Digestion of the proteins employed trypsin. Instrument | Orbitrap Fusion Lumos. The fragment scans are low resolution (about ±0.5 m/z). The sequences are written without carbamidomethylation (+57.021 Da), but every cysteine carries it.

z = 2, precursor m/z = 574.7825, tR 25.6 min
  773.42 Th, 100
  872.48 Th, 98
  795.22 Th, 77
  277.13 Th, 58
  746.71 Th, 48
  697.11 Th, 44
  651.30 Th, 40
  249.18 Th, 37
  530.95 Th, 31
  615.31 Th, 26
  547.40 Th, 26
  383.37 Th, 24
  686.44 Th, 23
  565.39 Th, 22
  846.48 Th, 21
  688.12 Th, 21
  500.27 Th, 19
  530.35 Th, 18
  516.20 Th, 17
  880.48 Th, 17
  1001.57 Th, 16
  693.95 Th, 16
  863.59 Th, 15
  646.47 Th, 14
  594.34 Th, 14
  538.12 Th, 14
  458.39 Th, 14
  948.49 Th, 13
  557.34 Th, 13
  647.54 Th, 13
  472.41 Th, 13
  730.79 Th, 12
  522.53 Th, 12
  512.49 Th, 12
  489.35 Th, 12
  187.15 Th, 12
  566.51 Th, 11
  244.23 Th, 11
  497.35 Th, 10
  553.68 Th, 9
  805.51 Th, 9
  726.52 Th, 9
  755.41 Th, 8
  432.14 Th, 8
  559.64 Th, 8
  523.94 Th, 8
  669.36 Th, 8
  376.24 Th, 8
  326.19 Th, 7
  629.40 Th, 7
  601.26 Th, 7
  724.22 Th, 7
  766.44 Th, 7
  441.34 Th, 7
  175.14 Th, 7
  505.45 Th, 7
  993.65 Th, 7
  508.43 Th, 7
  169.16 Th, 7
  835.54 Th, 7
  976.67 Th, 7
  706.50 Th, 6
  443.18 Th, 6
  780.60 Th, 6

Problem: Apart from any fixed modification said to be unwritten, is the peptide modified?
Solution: No reportable modification.

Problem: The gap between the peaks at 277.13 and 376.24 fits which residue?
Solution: The peaks are 99.11 apart, matching valine (V) with residue mass 99.07.

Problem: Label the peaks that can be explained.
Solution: 773.42 y9, 872.48 y10, 277.13 b2, 249.18 a2, 615.31 y7, 686.44 y8, 500.27 y6, 516.20 b5-H2O, 1001.57 y11, 244.23 y2, 755.41 y9-H2O, 669.36 y8-NH3, 376.24 b3, 706.50 b7, 443.18 y5

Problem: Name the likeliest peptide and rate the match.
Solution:
1. FEVSADGGAAPK (high, 99%)